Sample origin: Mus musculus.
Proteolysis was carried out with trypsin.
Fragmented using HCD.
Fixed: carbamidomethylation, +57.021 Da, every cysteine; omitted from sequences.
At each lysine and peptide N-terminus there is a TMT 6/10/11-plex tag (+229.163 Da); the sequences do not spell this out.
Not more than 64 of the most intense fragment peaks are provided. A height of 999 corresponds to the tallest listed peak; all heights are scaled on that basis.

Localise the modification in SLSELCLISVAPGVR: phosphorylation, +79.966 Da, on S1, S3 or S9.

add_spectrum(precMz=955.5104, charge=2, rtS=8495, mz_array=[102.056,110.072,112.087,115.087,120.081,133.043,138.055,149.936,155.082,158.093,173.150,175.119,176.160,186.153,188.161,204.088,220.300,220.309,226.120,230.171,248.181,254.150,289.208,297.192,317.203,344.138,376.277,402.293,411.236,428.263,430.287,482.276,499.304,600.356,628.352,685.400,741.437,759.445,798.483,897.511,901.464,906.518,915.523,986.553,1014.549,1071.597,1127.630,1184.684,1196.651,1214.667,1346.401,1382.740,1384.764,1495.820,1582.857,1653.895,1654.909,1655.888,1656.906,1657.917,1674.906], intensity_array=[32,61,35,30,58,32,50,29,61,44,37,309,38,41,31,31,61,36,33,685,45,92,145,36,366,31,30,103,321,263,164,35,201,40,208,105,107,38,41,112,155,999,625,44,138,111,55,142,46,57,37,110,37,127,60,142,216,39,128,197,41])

Modification at S3 explains b1 at 317.203 and b2 at 430.287; modification at S1 does not. Fits S3, not S9: y7 at 685.400, y10 at 1071.597 and y11 at 1184.684. The site is S3, that is, SLS[+79.9663]ELCLISVAPGVR.

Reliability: confident
Peak labels:
m/z 102.056: immonium E
m/z 112.087: immonium R-NH3
m/z 133.043: immonium C(cam)
m/z 155.082: internal PG
m/z 158.093: y1-NH3
m/z 175.119: y1
m/z 226.120: internal APG
m/z 230.171: intact tag
m/z 254.150: internal PGV
m/z 289.208: a1
m/z 317.203: b1
m/z 402.293: a2
m/z 411.236: y4-NH3
m/z 428.263: y4
m/z 430.287: b2
m/z 482.276: y5-NH3
m/z 499.304: y5
m/z 628.352: b4-H3PO4
m/z 685.400: y7
m/z 741.437: b5-H3PO4
m/z 798.483: y8
m/z 901.464: b6-H3PO4
m/z 906.518: precursor-H3PO4²⁺
m/z 1014.549: b7-H3PO4
m/z 1071.597: y10
m/z 1127.630: b8-H3PO4
m/z 1184.684: y11
m/z 1214.667: b9-H3PO4
m/z 1382.740: y13-H3PO4
m/z 1384.764: b11-H3PO4
m/z 1495.820: y14-H3PO4